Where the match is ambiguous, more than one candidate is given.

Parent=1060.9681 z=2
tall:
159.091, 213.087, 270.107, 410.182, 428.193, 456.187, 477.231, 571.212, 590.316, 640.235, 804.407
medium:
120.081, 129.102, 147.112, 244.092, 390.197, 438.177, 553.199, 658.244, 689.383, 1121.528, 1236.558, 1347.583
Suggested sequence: (+26.02)-EGGWDSVQDWMDVLSGGEK (prob. 0.90)
Calculated mass: 2119.9157 Da | Precursor mass error: +2.8 ppm | Intensity explained: 93% | Cleavages seen: 13 of 18 | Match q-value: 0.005 | Source protein: ATP-binding cassette sub-family D member 3 (Abcd3, P55096) | Residues: 558-576
Ion assignments:
- 147.112: y1+
- 390.197: y4+
- 477.231: y5+
- 590.316: y6+
- 689.383: y7+
- 804.407: y8+
- 1121.528: y10+
- 1236.558: y11+
- 213.087: b2+
- 270.107: b3+
- 456.187: b4+
- 571.212: b5+
- 658.244: b6+
- 129.102: y1-H2O+
- 1347.583: y12-NH3+
- 438.177: b4-H2O+
- 553.199: b5-H2O+
- 640.235: b6-H2O+
- 428.193: a4+
- 244.092: int QD
- 159.091: imm W

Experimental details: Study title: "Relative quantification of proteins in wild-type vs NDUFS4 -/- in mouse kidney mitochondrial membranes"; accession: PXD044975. Sample source (organism): Mus musculus. Recorded for this sample: material: kidney mitochondrial membranes; genotype: wild type; health: healthy; time: age 4-5 weeks. The protease here was trypsin. Mass spectrometer: Q Exactive HF. Fragmentation method: HCD.